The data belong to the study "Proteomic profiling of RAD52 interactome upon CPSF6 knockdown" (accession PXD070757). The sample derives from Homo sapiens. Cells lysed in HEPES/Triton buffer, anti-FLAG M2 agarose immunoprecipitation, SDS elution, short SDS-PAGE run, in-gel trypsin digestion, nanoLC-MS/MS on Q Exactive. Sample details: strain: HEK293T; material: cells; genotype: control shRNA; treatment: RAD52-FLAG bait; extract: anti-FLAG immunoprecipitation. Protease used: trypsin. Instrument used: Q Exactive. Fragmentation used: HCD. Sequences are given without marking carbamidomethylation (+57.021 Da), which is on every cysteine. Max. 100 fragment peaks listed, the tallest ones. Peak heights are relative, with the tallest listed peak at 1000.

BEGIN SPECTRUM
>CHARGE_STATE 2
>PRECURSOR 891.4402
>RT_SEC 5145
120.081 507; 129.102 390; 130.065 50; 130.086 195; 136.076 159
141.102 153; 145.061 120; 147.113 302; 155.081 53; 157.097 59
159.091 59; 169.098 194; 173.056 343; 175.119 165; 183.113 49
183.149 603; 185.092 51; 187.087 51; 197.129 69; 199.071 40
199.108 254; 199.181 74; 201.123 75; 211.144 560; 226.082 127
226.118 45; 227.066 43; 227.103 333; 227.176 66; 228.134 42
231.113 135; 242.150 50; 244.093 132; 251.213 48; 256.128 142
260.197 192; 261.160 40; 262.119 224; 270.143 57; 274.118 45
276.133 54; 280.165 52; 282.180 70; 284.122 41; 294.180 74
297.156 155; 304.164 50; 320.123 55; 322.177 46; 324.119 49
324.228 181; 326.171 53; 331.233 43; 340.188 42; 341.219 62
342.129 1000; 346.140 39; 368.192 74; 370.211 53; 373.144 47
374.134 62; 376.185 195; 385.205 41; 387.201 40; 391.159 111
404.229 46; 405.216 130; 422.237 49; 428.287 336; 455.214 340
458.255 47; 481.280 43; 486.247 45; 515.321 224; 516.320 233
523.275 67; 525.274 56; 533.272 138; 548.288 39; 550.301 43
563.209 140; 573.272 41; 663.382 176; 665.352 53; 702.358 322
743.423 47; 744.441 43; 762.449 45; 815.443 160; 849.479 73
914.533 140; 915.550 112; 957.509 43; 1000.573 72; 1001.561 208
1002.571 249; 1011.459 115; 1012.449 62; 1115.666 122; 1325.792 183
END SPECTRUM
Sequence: [Carbamyl]-EFNEEGALSVLQQFK, probable
PTMs: carbamylation on the N-terminus; Formula: C79H120N20O27; Monoisotopic mass: 1780.8632 Da; Mass error: +1.5 ppm; Intensity explained: 21%; Neutral mass: 1780.866 Da; Order not fixed by the main ion series: N3-E4, E5-L8
Peak labels: {"imm(F)": 120.08, "y1-H2O": 129.10, "y1-NH3": 130.09, "a1": 145.06, "y1": 147.11, "b1": 173.06, "y2": 294.18, "b2": 320.12, "y3-H2O": 404.23, "y3-NH3": 405.22, "y3": 422.24, "y4-NH3": 533.27, "y4": 550.30, "b4": 563.21, "y5": 663.38, "y6": 762.45, "y7": 849.48}